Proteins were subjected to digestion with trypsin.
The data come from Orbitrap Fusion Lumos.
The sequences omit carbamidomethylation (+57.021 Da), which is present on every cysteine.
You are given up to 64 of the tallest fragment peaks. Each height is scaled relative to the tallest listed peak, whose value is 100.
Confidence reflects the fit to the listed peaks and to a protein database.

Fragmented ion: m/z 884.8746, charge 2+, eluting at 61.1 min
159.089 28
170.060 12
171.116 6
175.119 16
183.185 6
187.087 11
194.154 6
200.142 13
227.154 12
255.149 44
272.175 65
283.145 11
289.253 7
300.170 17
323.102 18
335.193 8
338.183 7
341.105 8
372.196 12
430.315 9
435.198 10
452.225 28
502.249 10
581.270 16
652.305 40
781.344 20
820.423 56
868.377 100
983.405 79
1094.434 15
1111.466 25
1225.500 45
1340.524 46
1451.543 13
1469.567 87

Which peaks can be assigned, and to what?
868.38: y7+ | 1469.57: y12+ | 983.41: y8+ | 272.18: a2+ | 1340.52: y11+ | 1225.50: y10+ | 652.31: y5+ | 159.09: Imm-W | 452.23: y3+ | 1111.47: y9+ | 781.34: y6+ | 300.17: b2+ | 581.27: y4+ | 175.12: y1+ | 1094.43: y9-NH3+ | 435.20: y3-NH3+ | 338.18: y2+

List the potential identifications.
WLEDNQDSEAENYR
Posterior probability: 99%

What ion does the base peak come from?
m/z 868.377 corresponds to y7+, i.e. the last 7 residues (SEAENYR), charge 1+.

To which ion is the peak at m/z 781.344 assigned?
The ion y6+ accounts for m/z 781.344: the last 6 residues (EAENYR), charge 1+.

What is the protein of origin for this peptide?
Uncharacterized protein (g.33059, A0A1B6FP92, Cuerna arida), residues 607 to 620.